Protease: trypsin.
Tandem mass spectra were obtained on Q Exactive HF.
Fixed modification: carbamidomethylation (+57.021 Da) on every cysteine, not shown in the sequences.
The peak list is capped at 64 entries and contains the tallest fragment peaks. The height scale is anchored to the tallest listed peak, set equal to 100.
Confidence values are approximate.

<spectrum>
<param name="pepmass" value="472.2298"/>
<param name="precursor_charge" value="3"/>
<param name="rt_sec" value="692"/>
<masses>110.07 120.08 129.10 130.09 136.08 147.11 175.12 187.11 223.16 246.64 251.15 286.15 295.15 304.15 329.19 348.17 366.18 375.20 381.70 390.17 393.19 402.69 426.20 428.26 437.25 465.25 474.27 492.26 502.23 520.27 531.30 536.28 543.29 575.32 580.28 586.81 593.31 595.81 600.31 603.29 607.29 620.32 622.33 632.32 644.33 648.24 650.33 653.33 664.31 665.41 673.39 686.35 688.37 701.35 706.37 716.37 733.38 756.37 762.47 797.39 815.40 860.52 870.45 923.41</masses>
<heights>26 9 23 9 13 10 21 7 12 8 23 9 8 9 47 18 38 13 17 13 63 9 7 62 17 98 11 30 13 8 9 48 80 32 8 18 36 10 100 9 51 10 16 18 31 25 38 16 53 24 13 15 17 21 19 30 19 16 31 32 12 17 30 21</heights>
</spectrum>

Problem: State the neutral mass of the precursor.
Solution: 1413.668 Da. Working: subtract the proton mass 1.00728 from the m/z, then multiply by 3.

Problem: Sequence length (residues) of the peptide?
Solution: Its length is 14 residues.

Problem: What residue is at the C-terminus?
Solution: Arginine, i.e. R.

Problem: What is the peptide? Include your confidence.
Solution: HLDVAGGTGDVAM(ox)R
Probability correct: 99%

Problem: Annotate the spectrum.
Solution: y1 = 175.12, y3 = 393.19, y4 = 492.26, y4++ = 246.64, y5 = 607.29, y5++ = 304.15, y6 = 664.31, b2 = 251.15, b3 = 366.18, b4 = 465.25, b5 = 536.28, b6 = 593.31, b7 = 650.33, y3-CH4SO = 329.19, y4-CH4SO = 428.26, y5-CH4SO = 543.29, y5-H2O++ = 295.15, y6-CH4SO = 600.31, y8-H2O++ = 402.69, y9-CH4SO = 815.40, b3-H2O = 348.17, b7-H2O = 632.32, a2 = 223.16, a4 = 437.25, a7 = 622.33, imm(H) = 110.07

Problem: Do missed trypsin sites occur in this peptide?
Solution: Count: 0.

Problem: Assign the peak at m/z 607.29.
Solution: The ion at m/z 607.29 is y5, corresponding to the last 5 residues (DVAMR), charge 1+.

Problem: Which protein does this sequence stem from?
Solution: 2-methoxy-6-polyprenyl-1,4-benzoquinol methylase, mitochondrial (COQ5, A0A7S0VRP3, Polytomella parva), residues 71 to 84.

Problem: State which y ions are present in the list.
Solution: y1, y3, y4, y5 and y6.